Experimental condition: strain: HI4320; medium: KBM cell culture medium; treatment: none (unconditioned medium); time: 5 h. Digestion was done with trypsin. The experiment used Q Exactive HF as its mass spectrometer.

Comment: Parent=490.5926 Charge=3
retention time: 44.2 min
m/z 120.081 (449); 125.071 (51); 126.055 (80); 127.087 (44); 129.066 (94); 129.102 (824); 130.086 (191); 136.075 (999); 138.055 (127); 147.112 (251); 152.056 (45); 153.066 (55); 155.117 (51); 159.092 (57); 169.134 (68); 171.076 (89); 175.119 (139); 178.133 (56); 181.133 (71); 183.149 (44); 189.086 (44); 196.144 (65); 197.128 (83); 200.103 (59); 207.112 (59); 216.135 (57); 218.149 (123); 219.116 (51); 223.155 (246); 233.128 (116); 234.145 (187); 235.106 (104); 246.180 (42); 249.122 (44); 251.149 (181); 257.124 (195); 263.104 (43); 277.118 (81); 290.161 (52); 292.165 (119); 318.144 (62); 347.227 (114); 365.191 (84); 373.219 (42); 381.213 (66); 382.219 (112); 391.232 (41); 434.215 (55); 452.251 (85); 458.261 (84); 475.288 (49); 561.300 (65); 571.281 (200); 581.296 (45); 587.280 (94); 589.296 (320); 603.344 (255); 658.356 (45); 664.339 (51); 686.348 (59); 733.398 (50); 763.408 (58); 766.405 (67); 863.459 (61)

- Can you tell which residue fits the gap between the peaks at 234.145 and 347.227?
  Gap: 113.082 | Match: leucine or isoleucine (L/I) | Residue mass: 113.084

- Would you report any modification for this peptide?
  Modifications to report: none.

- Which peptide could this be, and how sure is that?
  ESYKVPYGAQLSK - 0.99

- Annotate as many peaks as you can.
  y1-H2O 129.10
y1-NH3 130.09
immonium Y 136.08
y1 147.11
a2 189.09
y2-H2O 216.14
y2 234.15
GAQ internal 257.12
PYG internal 318.14
y3 347.23
YKV internal 391.23
b7++ 434.22
y4-NH3 458.26
y4 475.29
b5-H2O 589.30
y6 603.34
b6-H2O 686.35
y7 766.41
y8 863.46